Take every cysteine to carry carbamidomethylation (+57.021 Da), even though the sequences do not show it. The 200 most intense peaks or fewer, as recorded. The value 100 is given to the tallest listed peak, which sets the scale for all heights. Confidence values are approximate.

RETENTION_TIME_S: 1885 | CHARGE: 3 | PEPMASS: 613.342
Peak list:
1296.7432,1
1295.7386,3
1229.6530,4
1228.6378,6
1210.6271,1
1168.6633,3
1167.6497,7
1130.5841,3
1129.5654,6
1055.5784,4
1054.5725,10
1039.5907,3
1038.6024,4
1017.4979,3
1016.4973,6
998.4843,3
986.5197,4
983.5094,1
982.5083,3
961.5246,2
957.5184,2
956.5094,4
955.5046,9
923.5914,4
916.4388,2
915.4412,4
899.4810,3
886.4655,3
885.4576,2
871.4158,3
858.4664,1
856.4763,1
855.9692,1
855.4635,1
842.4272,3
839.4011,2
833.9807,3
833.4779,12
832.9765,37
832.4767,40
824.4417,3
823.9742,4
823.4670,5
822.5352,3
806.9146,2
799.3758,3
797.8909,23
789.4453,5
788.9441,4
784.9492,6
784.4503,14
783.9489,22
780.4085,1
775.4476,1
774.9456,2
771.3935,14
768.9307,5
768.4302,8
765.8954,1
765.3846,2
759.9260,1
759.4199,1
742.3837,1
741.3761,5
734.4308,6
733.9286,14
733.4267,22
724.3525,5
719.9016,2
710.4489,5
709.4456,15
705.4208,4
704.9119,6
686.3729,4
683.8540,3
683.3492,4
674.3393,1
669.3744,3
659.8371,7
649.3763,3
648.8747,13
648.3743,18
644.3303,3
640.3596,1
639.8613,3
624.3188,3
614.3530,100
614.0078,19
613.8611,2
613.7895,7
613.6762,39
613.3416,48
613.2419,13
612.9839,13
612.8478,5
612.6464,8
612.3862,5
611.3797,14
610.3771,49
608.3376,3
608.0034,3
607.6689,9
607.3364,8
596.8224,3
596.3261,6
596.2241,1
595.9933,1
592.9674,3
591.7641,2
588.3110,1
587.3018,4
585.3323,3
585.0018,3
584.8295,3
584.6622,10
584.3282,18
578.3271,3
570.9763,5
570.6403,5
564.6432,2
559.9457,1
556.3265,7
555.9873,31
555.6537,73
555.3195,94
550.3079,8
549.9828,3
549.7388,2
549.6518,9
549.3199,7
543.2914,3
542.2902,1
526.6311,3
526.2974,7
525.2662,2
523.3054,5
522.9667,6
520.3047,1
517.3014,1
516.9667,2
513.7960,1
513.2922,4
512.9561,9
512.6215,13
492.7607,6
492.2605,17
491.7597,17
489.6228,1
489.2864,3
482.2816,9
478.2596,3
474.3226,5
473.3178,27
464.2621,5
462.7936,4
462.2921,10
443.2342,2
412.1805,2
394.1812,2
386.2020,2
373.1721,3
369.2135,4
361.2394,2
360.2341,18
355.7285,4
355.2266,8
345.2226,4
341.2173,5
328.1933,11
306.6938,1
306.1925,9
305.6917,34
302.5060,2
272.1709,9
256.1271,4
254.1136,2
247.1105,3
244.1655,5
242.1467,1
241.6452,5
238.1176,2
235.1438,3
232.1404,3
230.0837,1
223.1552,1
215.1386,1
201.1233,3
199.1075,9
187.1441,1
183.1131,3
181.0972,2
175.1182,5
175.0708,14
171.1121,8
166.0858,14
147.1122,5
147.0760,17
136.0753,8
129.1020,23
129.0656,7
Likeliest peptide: SSPTGIKEDTLVHIGRK (99%)
Theoretical neutral mass: 1837.0058 Da
Backbone bonds with an ion: 14 of 16
Order not fixed by the main ion series: G15-R16
Peaks accounted for:
147.1122	y1
360.2341	y3
473.3178	y4
610.3771	y5
305.6917	y5^2+
709.4456	y6
355.2266	y6^2+
822.5352	y7
462.2921	y8^2+
1038.6024	y9
1167.6497	y10
584.3282	y10^2+
1295.7386	y11
648.3743	y11^2+
704.9119	y12^2+
733.4267	y13^2+
783.9489	y14^2+
522.9667	y14^3+
832.4767	y15^2+
555.3195	y15^3+
175.0708	b2
373.1721	b4
915.4412	b9
1016.4973	b10
1129.5654	b11
1228.6378	b12
683.3492	b13^2+
129.1020	y1-18
639.8613	y11-17^2+
774.9456	y14-18^2+
823.4670	y15-18^2+
254.1136	b3-18
412.1805	b5-18
525.2662	b6-18
998.4843	b10-18
1210.6271	b12-18
147.0760	a2
607.3364	prec-18^3+
613.3416	prec^3+
171.1121	GI internal
181.0972	PT-18 internal
187.1441	TL-28 internal
199.1075	PT internal
215.1386	TL internal
238.1176	PTG-18 internal
256.1271	PTG internal
369.2135	PTGI internal
306.1925	y5^2+ 13C
306.6938	y5^2+ 13C2
355.7285	y6^2+ 13C
361.2394	y3 13C
462.7936	y8^2+ 13C
474.3226	y4 13C
523.3054	y14^3+ 13C
555.6537	y15^3+ 13C
555.9873	y15^3+ 13C2
556.3265	y15^3+ 13C3
584.8295	y10^2+ 13C
585.3323	y10^2+ 13C2
607.6689	prec-18^3+ 13C
608.0034	prec-18^3+ 13C2
608.3376	prec-18^3+ 13C3
611.3797	y5 13C
612.3862	y5 13C2
613.6762	prec^3+ 13C
614.0078	prec^3+ 13C2
640.3596	y11-17^2+ 13C
648.8747	y11^2+ 13C
649.3763	y11^2+ 13C2
683.8540	b13^2+ 13C
710.4489	y6 13C
733.9286	y13^2+ 13C
734.4308	y13^2+ 13C2
775.4476	y14-18^2+ 13C
784.4503	y14^2+ 13C
784.9492	y14^2+ 13C2
823.9742	y15-18^2+ 13C
832.9765	y15^2+ 13C
833.4779	y15^2+ 13C2
833.9807	y15^2+ 13C3
916.4388	b9 13C
1017.4979	b10 13C
1168.6633	y10 13C
1296.7432	y11 13C
Probably mixed in: VM(+15.99)FEANFSKPNCKPR/3 at m/z 614.30, with y1 175.1182, b2 247.1105, y2 272.1709, b3 394.1812, y5 674.3393, y6 771.3935, y7 899.4810, y8 986.5197

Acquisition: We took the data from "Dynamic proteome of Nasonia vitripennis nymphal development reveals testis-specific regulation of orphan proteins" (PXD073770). Source species: Nasonia vitripennis. Digestion of the proteins employed trypsin. These spectra were measured on Q Exactive HF.